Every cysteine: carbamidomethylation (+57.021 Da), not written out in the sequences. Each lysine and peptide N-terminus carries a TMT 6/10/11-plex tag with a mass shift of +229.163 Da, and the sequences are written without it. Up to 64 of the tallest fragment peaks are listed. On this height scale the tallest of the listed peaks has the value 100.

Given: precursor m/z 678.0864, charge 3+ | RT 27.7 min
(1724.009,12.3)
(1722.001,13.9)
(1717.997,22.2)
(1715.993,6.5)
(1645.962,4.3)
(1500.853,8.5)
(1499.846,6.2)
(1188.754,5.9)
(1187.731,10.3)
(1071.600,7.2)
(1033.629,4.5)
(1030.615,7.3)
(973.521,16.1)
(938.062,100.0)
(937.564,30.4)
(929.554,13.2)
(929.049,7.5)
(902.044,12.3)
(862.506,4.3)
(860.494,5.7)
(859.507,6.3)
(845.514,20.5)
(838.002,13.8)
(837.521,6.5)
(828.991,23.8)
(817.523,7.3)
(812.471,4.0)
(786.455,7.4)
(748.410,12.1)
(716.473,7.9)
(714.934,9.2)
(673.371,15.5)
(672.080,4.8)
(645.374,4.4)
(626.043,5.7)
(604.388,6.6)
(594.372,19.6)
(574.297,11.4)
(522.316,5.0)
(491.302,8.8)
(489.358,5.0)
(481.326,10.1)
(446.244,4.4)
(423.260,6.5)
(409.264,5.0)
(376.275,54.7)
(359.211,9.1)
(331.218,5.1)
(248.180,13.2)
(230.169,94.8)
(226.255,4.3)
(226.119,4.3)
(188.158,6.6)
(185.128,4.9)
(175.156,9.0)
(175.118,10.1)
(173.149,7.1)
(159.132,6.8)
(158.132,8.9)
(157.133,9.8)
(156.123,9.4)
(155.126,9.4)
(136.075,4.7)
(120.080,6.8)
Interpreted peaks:
y1 376.275
y2 491.302
y3 604.388
y4 2+ 481.326
y6 1187.731
y6 2+ 594.372
y8 2+ 837.521
b1 359.211
b2 716.473
b3 845.514
b3 2+ 423.260
b5 1071.600
b6 2+ 714.934
b8 2+ 828.991
a1 331.218
a3 817.523
precursor-H2O 3+ 672.080
PEKLD internal 812.471
whole tag 230.169
Candidate: EKEPEKLDK (confidence 99%)
Molecular formula: C80[13C]16H162N16[15N]4O26; Error: -0.7 ppm; Matched intensity: 39%; Bond coverage: 7 of 8; Source protein: Splicing factor 3B subunit 2 (SF3B2, Q13435); Species: Homo sapiens; Neutral mass: 2031.237 Da; Stretches of unproven order: P4-E5

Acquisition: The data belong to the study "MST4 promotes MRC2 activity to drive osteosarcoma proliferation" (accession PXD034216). The sample was taken from Homo sapiens. Sample details: strain: SaOS-2; material: osteosarcoma cells; tmt mix: MST4 overexpression and empty vector control, three replicates each. Enzymatic digestion was performed using trypsin. These are HCD spectra acquired on Orbitrap Fusion.